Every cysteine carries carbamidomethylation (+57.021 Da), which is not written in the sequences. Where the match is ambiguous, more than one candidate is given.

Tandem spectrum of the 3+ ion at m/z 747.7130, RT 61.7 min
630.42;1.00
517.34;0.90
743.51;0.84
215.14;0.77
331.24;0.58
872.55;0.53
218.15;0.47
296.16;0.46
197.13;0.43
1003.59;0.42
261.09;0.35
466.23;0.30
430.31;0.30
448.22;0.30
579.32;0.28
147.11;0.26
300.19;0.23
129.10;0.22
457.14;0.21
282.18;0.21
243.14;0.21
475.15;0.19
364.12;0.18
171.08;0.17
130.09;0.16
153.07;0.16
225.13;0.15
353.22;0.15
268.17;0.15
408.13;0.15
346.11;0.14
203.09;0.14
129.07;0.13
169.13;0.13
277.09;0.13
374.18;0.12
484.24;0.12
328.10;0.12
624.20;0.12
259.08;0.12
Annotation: 129.10 y1-H2O, 130.09 y1-NH3, 147.11 y1, 215.14 a2, 218.15 y2, 225.13 b2-H2O, 243.14 b2, 259.08 M[+15.9949]E-H2O internal, 261.09 EM internal, 277.09 M[+15.9949]E internal, 282.18 LSV-H2O internal, 296.16 b3-H2O, 300.19 LSV internal, 331.24 y3, 346.11 M[+15.9949]ES-H2O internal, 364.12 M[+15.9949]ES internal, 374.18 MEI internal, 430.31 y4, 484.24 b5-H2O, 517.34 y5, 630.42 y6, 743.51 y7, 872.55 y8, 1003.59 y9
Potential peptides:
#1 EIASTLM[+15.9949]ESEMMEILSVLAK (about even, 55%)
#2 EIASTLMESEM[+15.9949]MEILSVLAK (about even, 45%)
Protein: Protein unc-45 homolog A (UNC45A, Q9H3U1) | Organism: Homo sapiens

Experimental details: The sample originates from Homo sapiens. The sample was digested using trypsin. Fragmentation mode: HCD.